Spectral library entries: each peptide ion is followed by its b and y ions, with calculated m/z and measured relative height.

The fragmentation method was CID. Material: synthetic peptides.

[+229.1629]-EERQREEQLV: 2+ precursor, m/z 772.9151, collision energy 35
359.213 <13%> (b1)
387.211 <2%> (y6^2)
464.762 <20%> (b5^2)
488.255 <15%> (b2)
529.291 <36%> (y8^2)
593.812 <100%> (y9^2)
617.314 <2%> (y5)
644.357 <11%> (b3)
657.834 <20%> (b8^2)
714.376 <54%> (b9^2)
901.474 <4%> (y7)
928.516 <6%> (b5)
1057.575 <17%> (y8)
1186.617 <11%> (y9)

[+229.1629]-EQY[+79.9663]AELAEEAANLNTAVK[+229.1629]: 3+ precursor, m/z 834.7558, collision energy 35
359.213 <7%> (b1)
376.276 <100%> (y1)
437.782 <1%> (y6^2)
475.344 <42%> (y2)
487.271 <7%> (b2)
494.803 <3%> (y7^2)
530.322 <3%> (y8^2)
546.381 <20%> (y3)
565.840 <3%> (y9^2)
630.361 <7%> (y10^2)
647.429 <19%> (y4)
694.883 <10%> (y11^2)
730.301 <6%> (b3)
761.472 <46%> (y5)
786.943 <20%> (y13^2)
801.338 <17%> (b4)
851.465 <1%> (y14^2)
874.556 <12%> (y6)
886.983 <4%> (y15^2)
930.381 <10%> (b5)
988.599 <17%> (y7)
1008.498 <6%> (y16^2)
1043.465 <20%> (b6)
1059.636 <7%> (y8)
1072.527 <3%> (y17^2)
1114.502 <17%> (b7)
1130.673 <3%> (y9)
1243.545 <9%> (b8)
1259.716 <1%> (y10)
1372.587 <7%> (b9)
1443.624 <3%> (b10)
1459.795 <1%> (y12)
1514.661 <12%> (b11)
1628.704 <1%> (b12)
1741.788 <3%> (b13)

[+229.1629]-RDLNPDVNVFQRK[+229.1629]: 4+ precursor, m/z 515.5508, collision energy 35
193.639 <3%> (b1^2)
251.153 <20%> (b2^2)
307.695 <3%> (b3^2)
330.721 <2%> (y3^2)
364.716 <26%> (b4^2)
376.276 <16%> (y1)
386.271 <2%> (b1)
404.256 <6%> (y4^2)
413.243 <4%> (b5^2)
444.593 <27%> (y9^3)
453.790 <5%> (y5^2)
470.756 <61%> (b6^2)
482.607 <1%> (y10^3)
501.298 <6%> (b2)
510.811 <2%> (y6^2)
520.290 <3%> (b7^2)
560.345 <99%> (y7^2)
561.976 <13%> (b12^3)
577.312 <66%> (b8^2)
614.382 <5%> (b3)
617.859 <33%> (y8^2)
626.846 <30%> (b9^2)
666.385 <100%> (y9^2)
700.380 <5%> (b10^2)
723.407 <7%> (y10^2)
728.425 <10%> (b4)
764.409 <4%> (b11^2)
779.949 <23%> (y11^2)
837.462 <2%> (y12^2)
940.505 <2%> (b6)

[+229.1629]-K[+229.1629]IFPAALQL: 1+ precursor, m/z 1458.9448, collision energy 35
587.428 <51%> (b1)
612.372 <3%> (y6)
700.512 <47%> (b2)
759.440 <3%> (y7)
847.581 <100%> (b3)
944.633 <3%> (b4)
1015.670 <41%> (b5)
1086.708 <64%> (b6)
1199.792 <71%> (b7)
1327.850 <79%> (b8)

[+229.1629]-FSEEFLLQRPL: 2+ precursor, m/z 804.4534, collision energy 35
229.155 <2%> (y2)
377.239 <9%> (b1)
385.256 <4%> (y3)
443.779 <1%> (y7^2)
464.271 <6%> (b2)
513.314 <7%> (y4)
572.822 <4%> (y9^2)
593.313 <16%> (b3)
616.338 <6%> (y10^2)
626.398 <11%> (y5)
690.380 <100%> (b9^2)
722.356 <31%> (b4)
738.906 <44%> (b10^2)
739.482 <25%> (y6)
869.424 <27%> (b5)
886.551 <23%> (y7)
982.508 <29%> (b6)
1015.594 <17%> (y8)
1095.592 <25%> (b7)
1144.636 <6%> (y9)
1223.651 <13%> (b8)
1231.668 <24%> (y10)
1379.752 <6%> (b9)

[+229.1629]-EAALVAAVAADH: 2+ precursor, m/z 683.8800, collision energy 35
271.104 <22%> (y2)
342.141 <19%> (y3)
359.213 <8%> (b1)
413.178 <38%> (y4)
430.250 <7%> (b2)
501.287 <18%> (b3)
512.246 <19%> (y5)
583.283 <14%> (y6)
614.371 <49%> (b4)
654.321 <31%> (y7)
713.440 <62%> (b5)
753.389 <8%> (y8)
784.477 <57%> (b6)
855.514 <100%> (b7)
866.473 <6%> (y9)
937.510 <7%> (y10)
954.582 <78%> (b8)
1008.547 <7%> (y11)
1025.619 <57%> (b9)
1096.656 <31%> (b10)
1211.683 <100%> (b11)

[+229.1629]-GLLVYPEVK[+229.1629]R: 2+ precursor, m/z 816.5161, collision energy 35
287.192 <21%> (b1)
400.276 <55%> (b2)
429.274 <2%> (y5^2)
510.806 <4%> (y6^2)
513.360 <82%> (b3)
532.377 <8%> (y2)
560.340 <5%> (y7^2)
612.428 <100%> (b4)
616.882 <5%> (y8^2)
631.445 <48%> (y3)
673.424 <5%> (y9^2)
729.460 <25%> (b9^2)
760.488 <5%> (y4)
775.492 <72%> (b5)
857.541 <89%> (y5)
872.544 <3%> (b6)
1001.587 <26%> (b7)
1020.604 <96%> (y6)
1100.655 <6%> (b8)
1119.672 <52%> (y7)
1232.756 <33%> (y8)
1345.840 <7%> (y9)
1457.913 <21%> (b9)

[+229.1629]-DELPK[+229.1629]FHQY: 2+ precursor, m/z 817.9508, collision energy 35
310.140 <1%> (y2)
345.197 <30%> (b1)
447.199 <8%> (y3)
474.240 <49%> (b2)
521.321 <9%> (b5^2)
524.792 <3%> (y6^2)
581.335 <4%> (y7^2)
587.324 <39%> (b3)
594.267 <4%> (y4)
594.855 <17%> (b6^2)
645.856 <3%> (y8^2)
663.385 <74%> (b7^2)
684.377 <3%> (b4)
727.414 <100%> (b8^2)
951.525 <5%> (y5)
1041.635 <11%> (b5)
1048.578 <74%> (y6)
1161.662 <27%> (y7)
1188.703 <16%> (b6)
1290.704 <20%> (y8)
1325.762 <5%> (b7)

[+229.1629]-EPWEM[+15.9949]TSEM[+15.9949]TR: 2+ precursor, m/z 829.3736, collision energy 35
359.213 <100%> (b1)
771.387 <33%> (b4)
1235.545 <100%> (b8)
1299.534 <100%> (y10)